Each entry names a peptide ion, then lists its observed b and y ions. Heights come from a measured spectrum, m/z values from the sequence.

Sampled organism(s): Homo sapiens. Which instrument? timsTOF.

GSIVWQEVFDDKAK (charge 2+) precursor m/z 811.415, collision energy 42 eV
[
> 258.14   404 b3
> 346.24   483 y3
> 357.21   376 b4
> 461.27   337 y4
> 543.29   589 b5
> 576.30   421 y5
> 671.35   449 b6
> 723.37   342 y6
> 800.39   427 b7
> 822.44   701 y7
> 951.48   258 y8
> 1079.54   112 y9
> 1265.62   999 y10
]

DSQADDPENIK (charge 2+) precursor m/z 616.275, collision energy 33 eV
[
> 374.24   999 y3
> 503.28   418 y4
> 600.34   690 y5
> 715.36   400 y6
> 830.39   645 y7
> 901.43   718 y8
]

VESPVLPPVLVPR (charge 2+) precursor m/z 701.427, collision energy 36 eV
[
> 316.15   826 b3
> 371.24   317 y3
> 413.20   288 b4
> 484.32   500 y4
> 512.27   322 b5
> 625.36   283 b6
> 680.45   399 y6
> 722.41   581 b7
> 777.50   999 y7
> 890.58   230 y8
> 989.65   125 y9
> 1086.70   255 y10
> 1173.74   255 y11
]

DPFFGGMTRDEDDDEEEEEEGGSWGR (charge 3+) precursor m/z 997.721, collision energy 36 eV
[
> 360.16   503 b3
> 418.22   580 y3
> 505.25   531 y4
> 507.22   161 b4
> 562.27   999 y5
> 564.25   496 b5
> 619.29   398 y6
> 621.27   272 b6
> 627.27   566 b11^2
> 748.34   454 y7
> 877.38   545 y8
> 928.85   608 b16^2
> 993.37   245 b17^2
> 1006.42   349 y9
> 1057.89   349 b18^2
> 1122.41   545 b19^2
> 1135.47   140 y10
> 1186.93   503 b20^2
> 1214.46   349 y21^2
> 1215.45   999 b21^2
> 1242.97   63 y22^2
> 1316.50   496 y23^2
> 1380.51   447 b24^2
]

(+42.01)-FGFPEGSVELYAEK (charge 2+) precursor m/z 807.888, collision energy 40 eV
[
> 276.16   275 y2
> 347.19   548 y3
> 510.26   395 y4
> 623.34   490 y5
> 752.38   328 y6
> 764.33   247 b7
> 851.45   273 y7
> 863.39   139 b8
> 938.48   183 y8
> 992.44   134 b9
> 995.50   284 y9
> 1105.52   162 b10
> 1124.55   118 y10
> 1221.60   999 y11
> 1268.58   42 b11
> 1339.62   120 b12
> 1368.67   49 y12
> 1425.69   53 y13
> 1468.66   53 b13
]

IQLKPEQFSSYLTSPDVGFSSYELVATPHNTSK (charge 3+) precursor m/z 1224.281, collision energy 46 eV
[
> 683.35   853 y6
> 784.39   337 y7
> 811.92   999 b14^2
> 855.43   595 y8
> 954.50   460 y9
> 1025.00   808 y19^2
> 1196.63   954 y11
]

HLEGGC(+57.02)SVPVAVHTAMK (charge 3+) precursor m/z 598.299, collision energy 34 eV
[
> 251.15   199 b2
> 278.15   313 y2
> 349.19   295 y3
> 371.15   310 b7^2
> 379.20   343 y7^2
> 380.19   288 b3
> 428.74   372 y8^2
> 437.21   339 b4
> 450.24   147 y4
> 477.27   343 y9^2
> 494.24   155 b5
> 554.27   372 b11^2
> 587.30   568 y5
> 654.27   166 b6
> 672.33   184 b13^2
> 678.84   81 y13^2
> 686.37   420 y6
> 722.85   129 b14^2
> 741.30   999 b7
> 757.40   553 y7
> 758.37   140 b15^2
> 840.37   269 b8
> 856.47   92 y8
> 953.52   262 y9
> 1052.59   96 y10
> 1139.62   48 y11
]

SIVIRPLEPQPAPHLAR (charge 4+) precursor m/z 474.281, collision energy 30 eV
[
> 359.24   309 y3
> 381.22   459 y7^2
> 496.30   477 y4
> 593.35   999 y5
> 664.39   295 y6
> 761.44   754 y7
> 779.51   250 b7
> 797.96   200 y14^2
> 908.56   291 b8
> 986.55   141 y9
]

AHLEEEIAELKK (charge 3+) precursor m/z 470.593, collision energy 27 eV
[
> 322.19   82 b3
> 351.23   899 y6^2
> 388.29   581 y3
> 451.23   708 b4
> 517.33   381 y4
> 580.27   627 b5
> 588.37   999 y5
> 701.46   563 y6
> 709.32   236 b6
]